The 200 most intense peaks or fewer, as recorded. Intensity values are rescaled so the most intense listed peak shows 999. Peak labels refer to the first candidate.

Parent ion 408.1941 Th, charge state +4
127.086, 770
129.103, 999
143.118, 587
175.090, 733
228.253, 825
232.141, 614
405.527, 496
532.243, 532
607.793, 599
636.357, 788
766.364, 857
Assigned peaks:
y(2): 232.141
y(6): 532.243
y(8): 766.364
y(12) 2+: 607.793
y(12) 3+: 405.527
a(2): 143.118
Best match: VAMNPVDHPHGGGEGR
Assignment confidence: 0.80
Observed mass: 1628.747 Da

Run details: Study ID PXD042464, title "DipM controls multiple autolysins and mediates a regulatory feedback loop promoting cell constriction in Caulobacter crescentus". This one is from Caulobacter vibrioides. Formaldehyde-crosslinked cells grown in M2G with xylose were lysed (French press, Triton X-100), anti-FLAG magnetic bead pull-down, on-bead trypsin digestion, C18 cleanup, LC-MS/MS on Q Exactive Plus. Recorded for this sample: strain: NA1000 derivative; material: cells; extract: anti-FLAG co-immunoprecipitation after formaldehyde crosslinking. Proteins were cut into peptides with trypsin. Instrument and fragmentation method: Q Exactive Plus, HCD.